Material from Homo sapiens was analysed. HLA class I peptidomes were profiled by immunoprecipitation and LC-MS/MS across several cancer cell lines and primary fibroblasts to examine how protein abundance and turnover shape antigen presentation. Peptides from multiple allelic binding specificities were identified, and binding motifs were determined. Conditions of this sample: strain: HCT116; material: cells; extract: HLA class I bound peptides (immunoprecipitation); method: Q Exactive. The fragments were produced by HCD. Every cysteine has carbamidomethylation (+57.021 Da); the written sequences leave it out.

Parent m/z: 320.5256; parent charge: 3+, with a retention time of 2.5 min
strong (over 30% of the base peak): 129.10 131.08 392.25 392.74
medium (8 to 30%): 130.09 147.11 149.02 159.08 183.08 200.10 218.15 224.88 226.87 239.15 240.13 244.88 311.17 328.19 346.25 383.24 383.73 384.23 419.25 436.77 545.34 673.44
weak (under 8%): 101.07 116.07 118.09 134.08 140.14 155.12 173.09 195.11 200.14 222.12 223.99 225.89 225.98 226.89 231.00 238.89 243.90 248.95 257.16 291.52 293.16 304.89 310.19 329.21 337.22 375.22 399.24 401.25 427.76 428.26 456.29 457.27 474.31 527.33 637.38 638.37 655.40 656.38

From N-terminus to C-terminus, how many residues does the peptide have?
The peptide is 9 residues long.

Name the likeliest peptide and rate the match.
SAQKAQKAK 99%

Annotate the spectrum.
131.08 → a(2)
129.10 → y(1)-H2O
392.74 → y(7)-NH3^2+
545.34 → y(5)
159.08 → b(2)
147.11 → y(1)
436.77 → y(8)^2+
218.15 → y(2)
130.09 → y(1)-NH3
673.44 → y(6)
200.10 → AQ internal
346.25 → y(3)
337.22 → y(6)^2+
399.24 → AQKA internal
200.14 → y(2)-H2O
401.25 → y(7)^2+
474.31 → y(4)
101.07 → immonium Q
291.52 → y(8)^3+
456.29 → y(4)-H2O
257.16 → QK internal
428.26 → y(8)-NH3^2+